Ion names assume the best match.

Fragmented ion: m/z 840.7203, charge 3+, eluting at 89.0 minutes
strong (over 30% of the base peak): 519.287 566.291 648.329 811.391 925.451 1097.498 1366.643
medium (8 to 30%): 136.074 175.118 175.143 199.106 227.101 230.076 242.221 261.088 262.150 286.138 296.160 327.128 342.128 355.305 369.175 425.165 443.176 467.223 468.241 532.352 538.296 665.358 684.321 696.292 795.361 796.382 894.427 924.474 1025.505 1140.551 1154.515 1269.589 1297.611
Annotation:
m/z 175.118: y1 +R
m/z 262.150: y2 +S
m/z 519.287: y5 +GSI
m/z 648.329: y6 +E
m/z 811.391: y7 +Y
m/z 924.474: y8 +L
m/z 1140.551: y10 +DT
m/z 1269.589: y11 +E
m/z 1366.643: y12 +P
m/z 230.076: b2 +ND
m/z 327.128: b3 +P
m/z 696.292: b7
m/z 795.361: b8 +V
m/z 894.427: b9 +V
m/z 1154.515: b11 +ME
m/z 199.106: int(PT)
m/z 227.101: int(EP)
m/z 261.088: int(ME)
m/z 296.160: int(PPT)
m/z 342.128: int(PED)
m/z 443.176: int(PEDT)
m/z 467.223: int(PPTGN)
m/z 566.291: int(PPTGNV)
m/z 136.074: imm Y
Top hit: NDPPTGNVVMEPEDTLYEGSISR
Confidence: near certain, 99%
PTMs: none
Formula: C106H166N28O41S
Intensity explained: 65%
Bonds covered: 14 of 22
Taxon: Arabidopsis thaliana
Order not shown by the fragments: N1-D2, P4-N7, M10-E11, D14-T15, G19-I21

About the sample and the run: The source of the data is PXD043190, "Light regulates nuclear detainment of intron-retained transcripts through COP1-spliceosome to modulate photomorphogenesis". Sample origin: Arabidopsis thaliana. The study asks how light and the E3 ligase COP1 control intron retention and nuclear detainment of intron-retained transcripts through the spliceosome during Arabidopsis seedling photomorphogenesis. For this proteomics part, tagged dominant cop1-6 suppressor proteins (DCS1–DCS6) were immunoprecipitated from overexpression lines, and co-purified proteins were identified to define the DCS interactomes and their links to the spliceosome. Experimental condition: genotype: DCS2 overexpression (YFP tag); treatment: immunoprecipitation bait DCS2 (YFP tag). Peptides were generated by digestion with trypsin. Note that the data were acquired on Orbitrap Fusion with HCD fragmentation.